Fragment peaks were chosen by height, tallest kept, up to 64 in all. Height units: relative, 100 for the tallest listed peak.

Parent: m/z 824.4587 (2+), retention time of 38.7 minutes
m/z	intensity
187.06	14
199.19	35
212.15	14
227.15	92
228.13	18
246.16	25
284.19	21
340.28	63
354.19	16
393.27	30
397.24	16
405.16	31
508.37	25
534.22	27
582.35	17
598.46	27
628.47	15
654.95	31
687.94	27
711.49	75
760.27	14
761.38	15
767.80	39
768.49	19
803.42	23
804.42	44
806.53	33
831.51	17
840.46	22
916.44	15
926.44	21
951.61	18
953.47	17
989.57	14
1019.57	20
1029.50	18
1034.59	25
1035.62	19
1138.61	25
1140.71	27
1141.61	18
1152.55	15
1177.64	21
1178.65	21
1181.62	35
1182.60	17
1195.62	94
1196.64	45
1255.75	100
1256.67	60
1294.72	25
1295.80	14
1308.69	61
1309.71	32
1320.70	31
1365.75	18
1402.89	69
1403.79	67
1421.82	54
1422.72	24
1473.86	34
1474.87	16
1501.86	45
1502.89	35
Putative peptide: ILLLGPDRFDDFVK 99%
Elemental formula: C78H122N18O21
Error: -0.2 ppm
Bonds covered: 9 of 13
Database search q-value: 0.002
Residues the ladder does not order: P6-D7, R8-D10
Fragment assignments: 246.16 y2, 393.27 y3, 508.37 y4, 926.44 y7, 1138.61 y9, 1195.62 y10, 598.46 y10^2+, 1308.69 y11, 654.95 y11^2+, 1421.82 y12, 711.49 y12^2+, 227.15 b2, 340.28 b3, 1140.71 b10, 1255.75 b11, 628.47 b11^2+, 1402.89 b12, 1501.86 b13, 1177.64 y10-H2O, 1178.65 y10-NH3, 199.19 a2, 1141.61 b10 isotope, 1196.64 y10 isotope, 1256.67 b11 isotope, 1309.71 y11 isotope, 1403.79 b12 isotope, 1422.72 y12 isotope, 1502.89 b13 isotope

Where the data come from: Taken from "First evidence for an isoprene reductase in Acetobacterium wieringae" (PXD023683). Protein digestion was performed with trypsin. For these measurements the instrument was Orbitrap Fusion Lumos and fragmentation was done by HCD. Fragment tolerance: 0.5 m/z.